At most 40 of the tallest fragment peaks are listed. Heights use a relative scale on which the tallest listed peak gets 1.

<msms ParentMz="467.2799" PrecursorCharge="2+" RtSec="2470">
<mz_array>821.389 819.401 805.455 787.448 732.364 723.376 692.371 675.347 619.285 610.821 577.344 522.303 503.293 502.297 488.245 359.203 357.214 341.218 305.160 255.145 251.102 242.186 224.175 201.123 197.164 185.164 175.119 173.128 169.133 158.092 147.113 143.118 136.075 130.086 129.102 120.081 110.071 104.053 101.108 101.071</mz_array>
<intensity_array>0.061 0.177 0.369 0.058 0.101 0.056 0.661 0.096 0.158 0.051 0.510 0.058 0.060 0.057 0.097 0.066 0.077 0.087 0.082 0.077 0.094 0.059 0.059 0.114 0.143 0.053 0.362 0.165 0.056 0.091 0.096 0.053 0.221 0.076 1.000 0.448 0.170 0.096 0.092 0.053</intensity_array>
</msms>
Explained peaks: 101.108: a1; 120.081: immonium F; 158.092: y1-NH3; 175.119: y1; 224.175: b2-H2O; 242.186: b2; 305.160: y2-NH3; 357.214: b3; 503.293: y4-NH3; 577.344: y5; 675.347: y6-NH3; 692.371: y6; 805.455: y7
Possible sequences:
- KLN(+0.98)GVVFR (0.99)
Error: +1.0 ppm | Neutral mass: 932.545 Da | Stretches of unproven order: G4-F7

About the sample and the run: Species sampled: Drosophila melanogaster. Peptides were produced with trypsin as the protease. How were the spectra acquired? On Q Exactive, using HCD.